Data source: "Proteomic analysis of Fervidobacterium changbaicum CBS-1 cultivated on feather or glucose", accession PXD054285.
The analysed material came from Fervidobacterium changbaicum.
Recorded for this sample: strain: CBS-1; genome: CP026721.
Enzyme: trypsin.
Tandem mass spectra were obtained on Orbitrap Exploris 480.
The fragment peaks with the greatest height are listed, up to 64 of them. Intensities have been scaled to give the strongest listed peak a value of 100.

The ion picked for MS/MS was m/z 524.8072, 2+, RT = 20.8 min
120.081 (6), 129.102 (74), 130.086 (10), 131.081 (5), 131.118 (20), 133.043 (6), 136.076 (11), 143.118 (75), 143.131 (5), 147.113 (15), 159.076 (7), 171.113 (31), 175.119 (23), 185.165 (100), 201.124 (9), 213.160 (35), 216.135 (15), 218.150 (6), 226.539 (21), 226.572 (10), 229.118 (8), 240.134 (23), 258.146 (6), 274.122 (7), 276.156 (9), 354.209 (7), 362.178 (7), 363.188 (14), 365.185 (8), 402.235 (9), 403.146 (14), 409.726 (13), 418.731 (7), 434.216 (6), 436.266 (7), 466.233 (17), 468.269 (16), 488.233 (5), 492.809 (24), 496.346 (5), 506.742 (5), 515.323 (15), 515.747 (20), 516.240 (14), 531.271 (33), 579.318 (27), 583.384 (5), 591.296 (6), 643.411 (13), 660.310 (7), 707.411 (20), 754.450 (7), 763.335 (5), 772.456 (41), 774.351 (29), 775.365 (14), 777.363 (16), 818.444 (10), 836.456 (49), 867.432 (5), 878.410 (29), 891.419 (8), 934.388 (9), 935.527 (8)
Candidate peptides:
#1 LVEKLTM(ox)AK (prob. 99%)
Calculated monoisotopic mass: 1047.5998 Da
Error: +0.0 ppm
Intensity explained: 50%
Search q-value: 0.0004
Protein match: M42 family peptidase (CBS1_07220, A0AAE5XCM4)
Species: Fervidobacterium changbaicum
Precursor neutral mass: 1047.600 Da
Residues the ladder does not order: none
Fragment assignments:
185.165 a2
129.102 y1-H2O
836.456 y7
772.456 y7-CH4SO
213.160 b2
579.318 y5
492.809 precursor-CH4SO++
707.411 y6
466.233 y4
468.269 y8++
147.113 y1
515.323 y5-CH4SO
409.726 y7-H2O++
643.411 y6-CH4SO
130.086 y1-NH3
818.444 y7-H2O
201.124 y2-NH3
402.235 y4-CH4SO
365.185 y3
935.527 y8
354.209 y6++
418.731 y7++
436.266 y8-CH4SO++
218.150 y2
583.384 b5